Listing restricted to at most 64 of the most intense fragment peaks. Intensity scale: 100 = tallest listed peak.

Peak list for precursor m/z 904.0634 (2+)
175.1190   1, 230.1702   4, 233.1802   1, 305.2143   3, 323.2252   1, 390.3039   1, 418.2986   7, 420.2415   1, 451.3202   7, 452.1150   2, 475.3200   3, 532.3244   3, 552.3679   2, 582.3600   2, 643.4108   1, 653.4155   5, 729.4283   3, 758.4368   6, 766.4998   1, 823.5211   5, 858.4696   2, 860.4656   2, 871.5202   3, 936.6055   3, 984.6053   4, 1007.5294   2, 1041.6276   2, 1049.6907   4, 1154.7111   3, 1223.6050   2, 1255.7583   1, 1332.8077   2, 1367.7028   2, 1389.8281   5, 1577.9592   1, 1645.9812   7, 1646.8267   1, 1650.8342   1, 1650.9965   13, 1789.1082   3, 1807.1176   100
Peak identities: 305.2143 is cleaved tag, 390.3039 is a1, 418.2986 is b1, 451.3202 is y1, 475.3200 is b2, 552.3679 is y2, 643.4108 is b4, 653.4155 is y3, 758.4368 is b5, 766.4998 is y4, 823.5211 is y5, 871.5202 is b6, 936.6055 is y6, 984.6053 is b7, 1041.6276 is b8, 1049.6907 is y7, 1154.7111 is b9, 1255.7583 is b10, 1332.8077 is y10, 1389.8281 is y11, 1807.1176 is precursor
Sequence: (+304.21)-LGPADILGITTK(+304.21)
Certainty: 0.99
Could also be: none close
Mods: a TMTpro tag on the N-terminus and a TMTpro tag on K12
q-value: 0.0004
Observed mass: 1806.112 Da
Order not fixed by the main ion series: P3-A4

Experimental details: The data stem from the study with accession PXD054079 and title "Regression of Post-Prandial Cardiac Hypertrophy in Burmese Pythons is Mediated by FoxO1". The biological material was derived from Python bivittatus. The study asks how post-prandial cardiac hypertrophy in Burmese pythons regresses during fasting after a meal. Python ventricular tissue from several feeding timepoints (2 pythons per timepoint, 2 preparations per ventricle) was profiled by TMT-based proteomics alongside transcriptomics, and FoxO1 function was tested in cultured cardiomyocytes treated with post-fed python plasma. Digestion of the proteins employed trypsin. MS/MS acquired on Q Exactive HF-X. Fragment peaks have been charge-reduced to 1+ wherever their charge could be determined.